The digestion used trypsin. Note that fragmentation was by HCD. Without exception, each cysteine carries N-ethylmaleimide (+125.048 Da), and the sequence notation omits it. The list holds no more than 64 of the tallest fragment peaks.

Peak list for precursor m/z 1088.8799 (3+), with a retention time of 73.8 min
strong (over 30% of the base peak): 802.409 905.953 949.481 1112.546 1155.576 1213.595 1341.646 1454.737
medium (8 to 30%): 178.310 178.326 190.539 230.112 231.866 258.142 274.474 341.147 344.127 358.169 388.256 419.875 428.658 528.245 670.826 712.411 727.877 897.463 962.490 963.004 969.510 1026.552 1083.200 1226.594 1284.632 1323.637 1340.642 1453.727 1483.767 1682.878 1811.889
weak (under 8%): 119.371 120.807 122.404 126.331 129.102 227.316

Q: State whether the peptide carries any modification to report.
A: None to report.

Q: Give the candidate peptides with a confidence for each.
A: IRQTNVQEGEAGGITQQIGATYFPMDAIQK
Posterior probability: 0.99

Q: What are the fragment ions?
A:
- y1-H2O, 129.102
- internal QT, 230.112
- y2-NH3, 258.142
- internal PMD, 344.127
- y3, 388.256
- internal PMDAI, 528.245
- b13++, 670.826
- b6, 712.411
- y13++, 727.877
- y7, 802.409
- y16-H2O++, 897.463
- b17++, 905.953
- y8, 949.481
- b18++, 962.490
- y17++, 963.004
- b8, 969.510
- b9, 1026.552
- prec-NH3+++, 1083.200
- y9, 1112.546
- b10, 1155.576
- y10, 1213.595
- b11, 1226.594
- y11, 1284.632
- b13-NH3, 1323.637
- b13, 1340.642
- y12, 1341.646
- b14, 1453.727
- y13, 1454.737
- b16, 1682.878
- y16, 1811.889

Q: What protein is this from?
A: Eukaryotic translation initiation factor 5B (RHTO0S_08e06436g, A0A061BA85, Rhodotorula toruloides), residues 651 to 680; the same sequence is also encoded elsewhere (other genes: 2).

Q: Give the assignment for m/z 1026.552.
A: m/z 1026.552 corresponds to b9, i.e. the first 9 residues (IRQTNVQEG), charge 1+.

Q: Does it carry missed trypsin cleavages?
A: Yes: after R2 (1 in all).

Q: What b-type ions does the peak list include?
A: b6, b8, b9, b10, b11, b13, b14, b16, b17 and b18.